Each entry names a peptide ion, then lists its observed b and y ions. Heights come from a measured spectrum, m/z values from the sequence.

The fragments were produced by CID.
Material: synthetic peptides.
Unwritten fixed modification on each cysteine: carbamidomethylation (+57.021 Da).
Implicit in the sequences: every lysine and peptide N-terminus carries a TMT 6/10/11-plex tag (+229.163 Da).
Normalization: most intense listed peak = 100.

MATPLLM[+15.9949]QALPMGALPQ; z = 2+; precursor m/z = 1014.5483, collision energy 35
357.213	9	y3
361.211	3	b1
432.248	3	b2
485.272	1	y5
533.295	4	b3
616.312	1	y6
630.348	3	b4
713.365	60	y7
743.432	7	b5
826.449	11	y8
856.516	5	b6
897.486	6	y9
1003.552	2	b7
1131.610	3	b8
1172.580	4	y11
1202.647	7	b9
1285.664	2	y12
1315.732	100	b10
1398.748	2	y13
1495.801	3	y14
1543.825	4	b12
1596.849	1	y15
1671.883	8	b14
1784.967	46	b15

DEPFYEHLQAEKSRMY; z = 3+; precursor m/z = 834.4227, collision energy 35
313.122	1	y2
345.197	23	b1
457.260	11	y5^2
469.223	6	y3
474.240	26	b2
521.781	2	y6^2
556.255	10	y4
557.300	6	y7^2
571.292	4	b3
574.267	37	b7^2
621.329	5	y8^2
630.809	10	b8^2
677.871	14	y9^2
694.838	22	b9^2
718.361	19	b4
730.356	50	b10^2
746.401	68	y10^2
794.878	5	b11^2
810.922	9	y11^2
881.424	18	b5
892.454	9	y12^2
913.513	13	y5
965.988	5	y13^2
973.507	6	b12^2
1010.467	63	b6
1014.514	100	y14^2
1017.023	6	b13^2
1042.555	10	y6
1079.035	42	y15^2
1095.073	3	b14^2
1113.592	19	y7
1147.526	9	b7
1241.651	22	y8
1260.610	4	b8
1354.735	12	y9
1388.668	2	b9
1491.794	3	y10
1588.748	4	b11
1620.837	2	y11

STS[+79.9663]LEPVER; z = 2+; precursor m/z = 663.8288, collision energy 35
304.162	3	y2
317.202	3	b1
418.250	4	b2
500.283	100	y4
585.248	3	b3
629.325	11	y5
698.332	1	b4
742.409	29	y6
827.375	58	b5
909.408	2	y7
1010.455	2	y8
1023.496	4	b7
1152.539	7	b8

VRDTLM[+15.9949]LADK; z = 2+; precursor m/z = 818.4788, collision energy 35
376.276	100	y1
485.340	5	b2
491.303	5	y2
562.340	3	y3
576.313	2	y8^2
600.367	22	b3
630.845	21	b9^2
675.424	5	y4
701.414	2	b4
961.534	2	b6
1036.591	10	y7
1145.655	5	b8
1151.618	3	y8
1260.682	78	b9

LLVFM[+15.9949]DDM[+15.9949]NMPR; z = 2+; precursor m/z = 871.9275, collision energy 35
343.254	33	b1
456.338	67	b2
555.407	67	b3
664.291	100	y5
702.475	33	b4
779.317	100	y6
964.538	67	b6
1079.564	100	b7
1188.448	33	y9

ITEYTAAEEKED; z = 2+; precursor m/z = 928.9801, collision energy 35
343.254	17	b1
444.302	9	b2
510.756	1	y7^2
573.345	37	b3
620.345	23	y3
642.811	4	y9^2
736.408	28	b4
749.388	26	y4
757.857	1	y11^2
797.940	45	b10^2
837.456	24	b5
862.461	100	b11^2
878.430	19	y5
908.493	19	b6
949.468	28	y6
979.530	23	b7
1020.505	32	y7
1108.572	26	b8
1121.552	32	y8
1237.615	17	b9
1284.616	36	y9
1413.658	13	y10
1514.706	37	y11

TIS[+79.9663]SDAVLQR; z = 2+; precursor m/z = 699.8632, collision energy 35
303.178	3	y2
331.218	8	b1
351.201	2	y6^2
416.262	24	y3
444.302	11	b2
515.330	10	y4
534.758	1	y9^2
586.367	100	y5
611.300	4	b3
788.426	42	y7
813.359	41	b5
884.396	10	b6
955.424	14	y8
983.465	19	b7
1068.509	1	y9
1096.549	6	b8
1224.607	8	b9

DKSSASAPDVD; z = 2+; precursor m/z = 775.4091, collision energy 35
345.197	6	b1
445.193	13	y4
474.282	5	b5^2
516.230	2	y5
517.798	13	b6^2
553.316	37	b7^2
601.843	4	b8^2
603.262	2	y6
659.356	100	b9^2
674.299	2	y7
702.455	4	b2
708.890	43	b10^2
761.331	4	y8
789.487	1	b3
848.363	1	y9
876.519	2	b4
947.556	5	b5
1034.588	6	b6
1105.625	25	b7
1205.621	6	y10